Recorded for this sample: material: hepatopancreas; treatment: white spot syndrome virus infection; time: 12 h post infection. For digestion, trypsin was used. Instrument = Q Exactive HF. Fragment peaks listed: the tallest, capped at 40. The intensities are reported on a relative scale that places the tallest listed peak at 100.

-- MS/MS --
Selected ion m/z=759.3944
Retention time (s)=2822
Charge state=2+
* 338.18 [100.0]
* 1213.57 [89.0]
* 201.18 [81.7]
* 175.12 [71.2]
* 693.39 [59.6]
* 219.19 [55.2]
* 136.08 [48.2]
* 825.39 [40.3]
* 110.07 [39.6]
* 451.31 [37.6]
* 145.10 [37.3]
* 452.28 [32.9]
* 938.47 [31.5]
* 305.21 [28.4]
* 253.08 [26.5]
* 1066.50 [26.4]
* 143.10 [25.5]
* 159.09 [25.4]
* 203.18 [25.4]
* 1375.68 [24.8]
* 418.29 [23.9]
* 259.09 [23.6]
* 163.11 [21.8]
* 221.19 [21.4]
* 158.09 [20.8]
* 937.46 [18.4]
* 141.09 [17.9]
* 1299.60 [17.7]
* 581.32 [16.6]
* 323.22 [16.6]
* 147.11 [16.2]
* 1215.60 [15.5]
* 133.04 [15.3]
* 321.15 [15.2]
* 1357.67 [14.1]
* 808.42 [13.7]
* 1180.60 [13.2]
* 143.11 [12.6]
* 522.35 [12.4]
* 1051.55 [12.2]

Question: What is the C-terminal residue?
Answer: Arginine (R)

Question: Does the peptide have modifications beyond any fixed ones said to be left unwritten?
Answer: Yes, as follows: an iTRAQ 8-plex tag on the N-terminus.

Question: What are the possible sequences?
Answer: (itraq8)-FEEDLIEYR (confidence 0.99)

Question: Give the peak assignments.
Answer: immonium Y = 136.08, y1-NH3+ = 158.09, y1+ = 175.12, internal EE = 259.09, y2-NH3+ = 321.15, y2+ = 338.18, b1+ = 452.28, b2+ = 581.32, y5+ = 693.39, y6+ = 808.42, b4+ = 825.39, y7+ = 937.46, b5+ = 938.47, b6+ = 1051.55, y8+ = 1066.50, b7+ = 1180.60

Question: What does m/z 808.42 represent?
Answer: m/z 808.42 corresponds to y6+, i.e. the last 6 residues (DLIEYR), charge 1+.